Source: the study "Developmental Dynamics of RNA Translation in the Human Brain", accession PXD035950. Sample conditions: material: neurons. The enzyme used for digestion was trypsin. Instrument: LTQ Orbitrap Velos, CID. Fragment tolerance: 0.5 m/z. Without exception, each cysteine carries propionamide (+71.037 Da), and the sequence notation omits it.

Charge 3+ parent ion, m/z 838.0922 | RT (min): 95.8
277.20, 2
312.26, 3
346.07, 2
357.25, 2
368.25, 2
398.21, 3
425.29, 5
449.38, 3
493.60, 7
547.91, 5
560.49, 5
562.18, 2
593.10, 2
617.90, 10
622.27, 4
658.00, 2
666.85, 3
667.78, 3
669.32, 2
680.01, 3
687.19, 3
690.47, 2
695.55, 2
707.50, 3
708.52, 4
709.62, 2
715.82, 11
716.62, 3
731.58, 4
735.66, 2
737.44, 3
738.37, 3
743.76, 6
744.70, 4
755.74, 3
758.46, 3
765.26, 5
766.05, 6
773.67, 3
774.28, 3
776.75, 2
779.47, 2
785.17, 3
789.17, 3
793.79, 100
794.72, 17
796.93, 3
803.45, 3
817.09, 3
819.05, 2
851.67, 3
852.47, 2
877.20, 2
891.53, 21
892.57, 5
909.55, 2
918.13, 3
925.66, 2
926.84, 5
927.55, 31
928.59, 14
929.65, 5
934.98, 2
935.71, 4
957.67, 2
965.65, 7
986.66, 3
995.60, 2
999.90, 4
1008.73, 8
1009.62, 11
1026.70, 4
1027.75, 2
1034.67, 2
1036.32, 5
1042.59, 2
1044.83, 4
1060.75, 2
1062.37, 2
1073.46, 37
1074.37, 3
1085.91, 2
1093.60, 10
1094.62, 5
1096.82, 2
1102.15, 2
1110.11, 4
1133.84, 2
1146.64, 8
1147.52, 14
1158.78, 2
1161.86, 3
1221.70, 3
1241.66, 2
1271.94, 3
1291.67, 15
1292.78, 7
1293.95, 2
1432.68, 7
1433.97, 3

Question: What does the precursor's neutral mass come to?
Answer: A neutral mass of 2511.255 Da follows from (m/z − 1.00728) × 3.

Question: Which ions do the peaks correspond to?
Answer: {"b15^2 or b22^3": 793.79, "b20^2": 1073.46, "y8": 927.55, "b17^2": 891.53, "y12": 1291.67, "y8 iso1": 928.59, "b20^3": 715.82, "b10": 1093.60, "b18-H2O^3": 617.90, "b19^2": 1008.73, "b21^2": 1146.64, "y12 iso1": 1292.78, "b10 iso1": 1094.62, "b4": 425.29, "b13^2": 708.52, "b11": 1221.70}

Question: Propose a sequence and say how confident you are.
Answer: SSHLPTEVIEKPPAVPVSFEFSD, confident

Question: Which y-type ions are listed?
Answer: y8 and y12.

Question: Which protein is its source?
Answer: Microtubule-associated protein 1B (MAP1B, P46821), residues 1345 to 1367.

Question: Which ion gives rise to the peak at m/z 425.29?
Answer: m/z 425.29 is due to b4, that is, the first 4 residues (SSHL), charge 1+.